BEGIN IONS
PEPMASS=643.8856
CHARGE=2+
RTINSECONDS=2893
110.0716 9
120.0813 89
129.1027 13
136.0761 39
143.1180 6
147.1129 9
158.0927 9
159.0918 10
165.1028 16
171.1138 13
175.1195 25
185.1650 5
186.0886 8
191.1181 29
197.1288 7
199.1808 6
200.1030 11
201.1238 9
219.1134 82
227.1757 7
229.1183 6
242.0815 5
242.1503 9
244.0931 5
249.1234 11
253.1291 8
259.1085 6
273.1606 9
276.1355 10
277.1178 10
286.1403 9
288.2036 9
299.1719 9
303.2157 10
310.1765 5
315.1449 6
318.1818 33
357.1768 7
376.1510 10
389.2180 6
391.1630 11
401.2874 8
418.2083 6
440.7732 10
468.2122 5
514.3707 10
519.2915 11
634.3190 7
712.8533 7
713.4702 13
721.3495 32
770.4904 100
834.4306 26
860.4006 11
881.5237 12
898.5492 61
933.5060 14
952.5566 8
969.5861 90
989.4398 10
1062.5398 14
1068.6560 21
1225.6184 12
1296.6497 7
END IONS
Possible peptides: {"FAVAQGAQLLIR": "secure, 99%"}
Formula: C59H99N17O15
Precursor error: +4.7 ppm
Intensity explained: 62%
Cleavages seen: 9 of 11
Species: Homo sapiens
Fragment ions: 175.12 = y1; 288.20 = y2; 401.29 = y3; 514.37 = y4; 713.47 = y6; 770.49 = y7; 898.55 = y8; 969.59 = y9; 1068.66 = y10; 219.11 = b2; 318.18 = b3; 389.22 = b4; 158.09 = y1-17; 881.52 = y8-17; 952.56 = y9-17; 191.12 = a2; 143.12 = internal-AV-28; 171.11 = internal-AV; 186.09 = internal-QG; 199.18 = internal-LL-28; 200.10 = internal-AQ; 227.18 = internal-LL; 242.15 = internal-QL; 299.17 = internal-VAQ; 120.08 = immonium F

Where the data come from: Taxonomy: Homo sapiens. Method used for fragmentation: HCD.